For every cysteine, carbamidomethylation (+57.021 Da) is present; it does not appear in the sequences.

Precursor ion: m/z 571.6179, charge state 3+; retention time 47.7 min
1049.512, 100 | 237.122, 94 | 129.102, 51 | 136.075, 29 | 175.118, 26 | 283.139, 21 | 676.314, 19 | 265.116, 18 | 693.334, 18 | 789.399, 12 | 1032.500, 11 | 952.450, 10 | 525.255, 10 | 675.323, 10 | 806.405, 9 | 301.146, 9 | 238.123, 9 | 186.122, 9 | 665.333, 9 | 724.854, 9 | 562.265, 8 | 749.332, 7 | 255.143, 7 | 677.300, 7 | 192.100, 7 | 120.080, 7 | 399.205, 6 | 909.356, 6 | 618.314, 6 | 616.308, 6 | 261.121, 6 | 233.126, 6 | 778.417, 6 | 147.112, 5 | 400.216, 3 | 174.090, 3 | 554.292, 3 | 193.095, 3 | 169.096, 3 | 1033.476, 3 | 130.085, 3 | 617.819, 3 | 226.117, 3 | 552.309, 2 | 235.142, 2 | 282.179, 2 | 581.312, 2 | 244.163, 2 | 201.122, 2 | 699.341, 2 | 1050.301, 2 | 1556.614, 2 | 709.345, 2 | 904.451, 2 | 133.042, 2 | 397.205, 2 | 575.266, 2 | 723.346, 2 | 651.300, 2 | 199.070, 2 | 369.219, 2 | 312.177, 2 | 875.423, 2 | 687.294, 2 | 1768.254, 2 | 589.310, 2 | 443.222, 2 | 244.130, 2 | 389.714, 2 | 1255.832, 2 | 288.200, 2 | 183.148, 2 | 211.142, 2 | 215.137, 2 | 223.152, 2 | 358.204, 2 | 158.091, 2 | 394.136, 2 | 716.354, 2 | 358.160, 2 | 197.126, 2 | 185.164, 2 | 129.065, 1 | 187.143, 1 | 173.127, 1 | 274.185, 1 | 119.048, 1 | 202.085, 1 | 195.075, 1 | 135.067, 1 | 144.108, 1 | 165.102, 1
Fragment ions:
1049.51 → y8
237.12 → a2
136.08 → imm(Y)
175.12 → y1
676.31 → y5
265.12 → b2
789.40 → y6
1032.50 → y8-NH3
952.45 → y7
525.26 → y8++
675.32 → y11++
806.41 → y13++
301.15 → internal N[+0.9840]GK
238.12 → a2 iso1
186.12 → internal GK
724.85 → y12++
562.27 → y4
399.21 → y3
261.12 → internal PY
233.13 → internal PY-CO
400.22 → internal VN[+0.9840]GK
617.82 → y10++
312.18 → y2
589.31 → y9++
158.09 → y1-NH3
716.35 → y12-NH3++
Rank 1: TYVN[+0.9840]GKPYINYSHR [95%]
Modifications: deamidation on N4; Molecular formula: C78H113N21O23; Calculated mass: 1711.8318 Da; Intensity explained: 61%; Cleavages seen: 13 of 13; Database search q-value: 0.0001; Taxon: Mytilus edulis; Residues the ladder does not order: none

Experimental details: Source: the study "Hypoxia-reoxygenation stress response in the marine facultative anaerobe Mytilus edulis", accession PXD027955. The sample is from Mytilus edulis. Sample conditions: material: digestive gland mitochondria; extract: phosphoprotein enrichment; treatment: normoxic control. The sample was digested using trypsin. Acquisition instrument: Q Exactive.